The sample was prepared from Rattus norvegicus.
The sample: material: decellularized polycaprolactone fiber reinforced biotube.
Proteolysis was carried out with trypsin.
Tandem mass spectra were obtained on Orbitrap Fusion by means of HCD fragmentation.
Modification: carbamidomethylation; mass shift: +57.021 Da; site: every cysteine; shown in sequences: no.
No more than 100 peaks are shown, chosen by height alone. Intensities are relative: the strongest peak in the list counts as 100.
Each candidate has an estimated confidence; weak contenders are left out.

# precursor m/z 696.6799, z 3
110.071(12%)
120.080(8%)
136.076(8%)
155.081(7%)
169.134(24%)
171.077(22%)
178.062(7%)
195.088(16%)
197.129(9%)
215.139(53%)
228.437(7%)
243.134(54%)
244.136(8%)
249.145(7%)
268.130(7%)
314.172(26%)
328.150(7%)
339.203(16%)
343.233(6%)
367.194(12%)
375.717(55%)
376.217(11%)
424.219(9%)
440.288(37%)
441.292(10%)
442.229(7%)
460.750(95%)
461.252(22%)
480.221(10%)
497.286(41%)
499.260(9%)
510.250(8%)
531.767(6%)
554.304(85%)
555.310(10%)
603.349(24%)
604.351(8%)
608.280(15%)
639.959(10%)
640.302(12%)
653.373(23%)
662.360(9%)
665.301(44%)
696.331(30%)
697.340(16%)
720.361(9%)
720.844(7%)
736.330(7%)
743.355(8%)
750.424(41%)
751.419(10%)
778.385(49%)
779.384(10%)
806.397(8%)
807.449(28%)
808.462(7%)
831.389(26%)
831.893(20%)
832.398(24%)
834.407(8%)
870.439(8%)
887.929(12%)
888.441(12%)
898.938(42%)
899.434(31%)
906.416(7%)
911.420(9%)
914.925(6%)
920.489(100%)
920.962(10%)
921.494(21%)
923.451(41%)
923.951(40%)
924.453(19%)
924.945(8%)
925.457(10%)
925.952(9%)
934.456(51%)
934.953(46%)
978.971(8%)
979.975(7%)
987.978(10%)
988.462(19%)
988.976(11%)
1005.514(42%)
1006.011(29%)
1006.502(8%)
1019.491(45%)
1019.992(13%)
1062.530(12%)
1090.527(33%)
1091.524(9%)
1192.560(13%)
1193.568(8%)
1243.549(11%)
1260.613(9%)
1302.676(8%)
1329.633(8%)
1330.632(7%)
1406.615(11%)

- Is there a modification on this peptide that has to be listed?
  No, nothing to report.

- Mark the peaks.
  [(343.233, "y3 +PVK"), (440.288, "y4 +P"), (603.349, "y5 +Y"), (1192.560, "y10"), (1329.633, "y11 +H"), (831.389, "y14²⁺ +GFQ"), (887.929, "y15²⁺ +L"), (923.451, "y16²⁺ +A"), (987.978, "y17²⁺ +E"), (243.134, "b2 +LE"), (314.172, "b3 +A"), (914.925, "y16-NH3²⁺"), (978.971, "y17-H2O²⁺"), (215.139, "a2"), (110.071, "Imm-H"), (120.080, "Imm-F"), (136.076, "Imm-Y"), (244.136, "b2 M+1"), (441.292, "y4 M+1"), (604.351, "y5 M+1"), (831.893, "y14²⁺ M+1"), (832.398, "y14²⁺ M+2"), (923.951, "y16²⁺ M+1"), (924.453, "y16²⁺ M+2"), (1193.568, "y10 M+1"), (1330.632, "y11 M+1")]

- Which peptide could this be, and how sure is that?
  LEALGFQHSCINDYPPVK
Reliability: 0.99
Runners-up: nothing close

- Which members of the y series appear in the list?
  y3, y4, y5, y10, y11, y14, y15, y16 and y17.

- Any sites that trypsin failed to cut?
  Missed sites: 0.